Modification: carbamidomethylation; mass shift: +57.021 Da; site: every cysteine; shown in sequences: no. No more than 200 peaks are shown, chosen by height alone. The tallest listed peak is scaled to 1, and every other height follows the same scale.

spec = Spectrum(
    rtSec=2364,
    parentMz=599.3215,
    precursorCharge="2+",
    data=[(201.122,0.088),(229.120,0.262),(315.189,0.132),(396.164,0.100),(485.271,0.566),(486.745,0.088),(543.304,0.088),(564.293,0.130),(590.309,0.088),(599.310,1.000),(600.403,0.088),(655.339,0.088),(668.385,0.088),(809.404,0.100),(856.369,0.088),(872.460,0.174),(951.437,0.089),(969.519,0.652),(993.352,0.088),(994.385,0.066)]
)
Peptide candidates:
  VEPSLEDLPAK, 0.90
Precursor error: -0.4 ppm
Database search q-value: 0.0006
Source protein: Ermin (Ermn, Q5EBJ4)
Residues: 45-55
Species: Mus musculus
Stretches of unproven order: V1-E2, S4-E6, D7-K11
Interpreted peaks: 543.304 is y5, 872.460 is y8, 969.519 is y9, 485.271 is y9 2+, 229.120 is b2, 655.339 is b6, 201.122 is a2, 590.309 is parent-H2O 2+

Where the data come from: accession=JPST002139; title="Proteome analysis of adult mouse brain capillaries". organism=Mus musculus. Sample conditions: time: adult. Digestion enzyme: trypsin. Which instrument? TripleTOF 5600.